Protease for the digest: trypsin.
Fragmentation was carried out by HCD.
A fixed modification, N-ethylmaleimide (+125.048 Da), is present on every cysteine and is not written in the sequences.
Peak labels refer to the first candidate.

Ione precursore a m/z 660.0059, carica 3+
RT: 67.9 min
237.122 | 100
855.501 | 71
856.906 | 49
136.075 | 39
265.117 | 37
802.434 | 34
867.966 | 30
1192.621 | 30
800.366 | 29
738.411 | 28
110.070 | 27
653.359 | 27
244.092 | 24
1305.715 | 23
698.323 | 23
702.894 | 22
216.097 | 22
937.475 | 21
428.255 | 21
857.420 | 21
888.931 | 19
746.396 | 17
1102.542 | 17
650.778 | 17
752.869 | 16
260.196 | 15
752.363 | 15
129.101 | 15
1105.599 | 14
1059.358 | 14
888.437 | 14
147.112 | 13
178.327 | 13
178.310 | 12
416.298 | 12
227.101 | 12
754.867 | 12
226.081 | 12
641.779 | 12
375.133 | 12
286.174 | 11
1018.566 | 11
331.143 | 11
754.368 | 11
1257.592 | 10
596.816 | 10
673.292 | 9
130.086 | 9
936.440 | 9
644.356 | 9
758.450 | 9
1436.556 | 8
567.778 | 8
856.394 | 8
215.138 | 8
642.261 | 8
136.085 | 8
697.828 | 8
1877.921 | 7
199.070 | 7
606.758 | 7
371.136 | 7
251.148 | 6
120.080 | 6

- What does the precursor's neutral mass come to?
  1976.996 Da. Working: subtract the proton mass 1.00728 from the m/z, then multiply by 3.

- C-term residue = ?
  K (lysine).

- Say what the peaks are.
  - 129.10: y(1)-H2O
- 130.09: y(1)-NH3
- 136.08: imm(Y)
- 147.11: y(1)
- 216.10: a(2)
- 226.08: b(2)-H2O
- 244.09: b(2)
- 331.14: internal MQA
- 375.13: b(3)
- 416.30: y(3)
- 428.26: y(7)++
- 596.82: y(10)++
- 644.36: y(11)-H2O++
- 653.36: y(11)++
- 673.29: b(6)
- 702.89: y(12)++
- 738.41: y(13)++
- 758.45: y(6)
- 802.43: y(14)++
- 855.50: y(7)
- 856.39: b(8)-NH3
- 867.97: y(15)++
- 1018.57: y(8)
- 1105.60: y(9)
- 1192.62: y(10)
- 1305.72: y(11)

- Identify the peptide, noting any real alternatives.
  NEMQAVLSSYPNLDIRK (confidence 99%)

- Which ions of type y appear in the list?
  y1, y3, y6, y7, y8, y9, y10, y11, y12, y13, y14 and y15.

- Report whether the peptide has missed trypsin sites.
  Yes: after R16 (1 in all).

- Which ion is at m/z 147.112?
  That peak, m/z 147.112, is y(1): the last residue (K), charge 1+.

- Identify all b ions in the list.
  b2, b3 and b6.